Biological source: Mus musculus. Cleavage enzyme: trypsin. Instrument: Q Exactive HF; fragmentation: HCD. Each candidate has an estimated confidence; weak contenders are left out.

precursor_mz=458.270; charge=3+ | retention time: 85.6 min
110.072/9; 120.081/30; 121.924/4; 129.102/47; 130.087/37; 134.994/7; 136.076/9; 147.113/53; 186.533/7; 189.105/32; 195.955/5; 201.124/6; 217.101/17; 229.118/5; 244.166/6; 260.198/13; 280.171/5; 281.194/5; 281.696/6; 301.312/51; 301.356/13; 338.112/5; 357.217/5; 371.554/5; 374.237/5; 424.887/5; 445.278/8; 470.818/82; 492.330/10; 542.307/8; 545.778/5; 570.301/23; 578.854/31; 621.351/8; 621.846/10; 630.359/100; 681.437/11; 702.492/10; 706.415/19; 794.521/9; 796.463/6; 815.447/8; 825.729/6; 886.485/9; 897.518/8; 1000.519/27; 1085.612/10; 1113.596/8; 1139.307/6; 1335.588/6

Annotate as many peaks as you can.
147.11	y1 +K
260.20	y2 +L
374.24	y3 +N
445.28	y4 +A
470.82	y8++
578.85	y10++ +TD
630.36	y11++ +C
217.10	b2 +IC
815.45	b7
1113.60	b10 +LAN
129.10	y1-H2O
130.09	y1-NH3
357.22	y3-NH3
621.35	y11-H2O++
621.85	y11-NH3++
189.11	a2
1085.61	a10
201.12	internal DI-CO
229.12	internal DI

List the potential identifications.
ICTDIRLLANLK (0.99)